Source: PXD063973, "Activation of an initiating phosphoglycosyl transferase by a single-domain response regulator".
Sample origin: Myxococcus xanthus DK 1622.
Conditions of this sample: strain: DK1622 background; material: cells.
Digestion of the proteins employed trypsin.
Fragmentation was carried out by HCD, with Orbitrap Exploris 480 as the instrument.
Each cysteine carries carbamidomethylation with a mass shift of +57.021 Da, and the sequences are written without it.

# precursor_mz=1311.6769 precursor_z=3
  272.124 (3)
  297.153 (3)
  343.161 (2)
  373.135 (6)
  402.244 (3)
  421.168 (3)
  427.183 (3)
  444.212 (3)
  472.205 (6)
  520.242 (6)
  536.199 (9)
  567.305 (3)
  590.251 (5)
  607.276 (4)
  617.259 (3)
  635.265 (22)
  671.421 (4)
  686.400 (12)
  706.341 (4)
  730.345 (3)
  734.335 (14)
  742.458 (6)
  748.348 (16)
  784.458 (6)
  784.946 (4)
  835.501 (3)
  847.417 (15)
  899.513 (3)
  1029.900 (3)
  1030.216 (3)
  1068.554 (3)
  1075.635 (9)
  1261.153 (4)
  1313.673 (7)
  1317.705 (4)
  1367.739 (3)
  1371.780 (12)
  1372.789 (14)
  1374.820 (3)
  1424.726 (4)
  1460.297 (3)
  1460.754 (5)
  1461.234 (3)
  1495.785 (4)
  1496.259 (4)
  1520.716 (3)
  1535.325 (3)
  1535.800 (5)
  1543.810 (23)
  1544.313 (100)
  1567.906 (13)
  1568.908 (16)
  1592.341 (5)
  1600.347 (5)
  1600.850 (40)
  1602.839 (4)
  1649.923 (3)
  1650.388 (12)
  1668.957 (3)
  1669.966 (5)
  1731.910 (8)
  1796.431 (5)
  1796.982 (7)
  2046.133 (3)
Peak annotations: 272.124 [b(3)] | 343.161 [b(4)] | 373.135 [int. DGAE] | 402.244 [y(3)] | 421.168 [int. GAEY] | 444.212 [a(5)] | 472.205 [b(5)] | 607.276 [a(6)] | 617.259 [b(6)-H2O] | 635.265 [b(6)] | 671.421 [y(6)] | 686.400 [y(14)^2] | 706.341 [a(7)] | 734.335 [b(7)] | 742.458 [y(7)] | 784.458 [y(16)^2] | 847.417 [b(8)] | 1075.635 [y(10)] | 1371.780 [y(14)] | 1372.789 [y(14) M+1] | 1543.810 [y(31)^2] | 1567.906 [y(16)] | 1568.908 [y(16) M+1] | 1600.347 [y(32)^2] | 1668.957 [y(17)] | 1669.966 [y(17) M+1]
Proposed peptide: VDGAEYVLPAADVLQMESFTGATPVPGAAPHVAGLVQVR (fairly high, 90%)
PTMs: none
Elemental formula: C176H278N46O54S
Precursor mass error: -1.4 ppm
Intensity explained: 41%
Bonds covered: 13 of 38
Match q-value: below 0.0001
Protein match: Chemotaxis protein CheW (MXAN_6963, Q1CWZ5)
Protein positions: 10-48
Organism: Myxococcus xanthus
Precursor neutral mass: 3932.009 Da
Residues whose order the peaks leave open: V1-G3, P9-A22, P24-V25, P26-A29, P30-V32, G34-V36, Q37-R39